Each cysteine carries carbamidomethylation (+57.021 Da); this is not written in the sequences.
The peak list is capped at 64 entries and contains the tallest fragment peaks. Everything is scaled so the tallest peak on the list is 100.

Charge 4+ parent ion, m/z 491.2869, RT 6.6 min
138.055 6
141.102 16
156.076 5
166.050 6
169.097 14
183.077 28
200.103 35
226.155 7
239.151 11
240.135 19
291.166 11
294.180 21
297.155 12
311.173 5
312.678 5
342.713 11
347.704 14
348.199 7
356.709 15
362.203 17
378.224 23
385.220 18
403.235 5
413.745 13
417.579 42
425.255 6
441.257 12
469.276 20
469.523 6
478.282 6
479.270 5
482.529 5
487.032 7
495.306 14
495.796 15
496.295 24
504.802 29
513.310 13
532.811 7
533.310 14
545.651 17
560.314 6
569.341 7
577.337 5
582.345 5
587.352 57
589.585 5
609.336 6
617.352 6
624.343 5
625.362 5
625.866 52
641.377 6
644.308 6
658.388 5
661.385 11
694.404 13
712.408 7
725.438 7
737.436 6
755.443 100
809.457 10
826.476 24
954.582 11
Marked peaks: y8 = 755.443; y6 = 587.352; y13 2+ = 625.866; y13 3+ = 417.579; b2 = 200.103; b2-NH3 = 183.077; y9 = 826.476; y8 2+ = 378.224; y6 2+ = 294.180; y10-NH3 2+ = 469.276; internal APA = 240.135; b4 = 385.220; y4 = 362.203; y17 3+ = 545.651; internal AP-CO = 141.102; b7 2+ = 356.709; internal AP = 169.097; y11-NH3 2+ = 533.310; b7-H2O 2+ = 347.704; b7-H2O = 694.404; y9 2+ = 413.745; y14 3+ = 441.257; internal PAQ = 297.155; y10 = 954.582; y14 2+ = 661.385; y3 = 291.166; b8 = 809.457; y11-H2O 2+ = 532.811; internal PK = 226.155; precursor-NH3 4+ = 487.032; y15 2+ = 725.438; b7-NH3 2+ = 348.199; y6-H2O = 569.341; b7 = 712.408; y8-H2O = 737.436; y13-NH3 2+ = 617.352; b11-NH3 2+ = 560.314; b6 = 641.377; b6-NH3 = 624.343; y7 = 658.388; b6-NH3 2+ = 312.678; y12 2+ = 577.337; b12 3+ = 403.235; b3-NH3 = 311.173
Rank 1: AQKGQKAPAQKAPAPKASGK 0.99
Modifications: none | Molecular formula: C85H148N28O25 | Theoretical neutral mass: 1961.1170 Da | Precursor mass error: +0.7 ppm | Backbone bonds with an ion: 14 of 19 | Source protein: Large ribosomal subunit protein eL14 (RPL14, P50914) | Protein positions: 194-213 | Taxon: Homo sapiens | Residues the ladder does not order: A1-Q2, A9-Q10, P15-K16, S18-K20

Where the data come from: Source organism: Homo sapiens. Sample conditions: material: breast milk. The digestion used trypsin. Ions fragmented via HCD.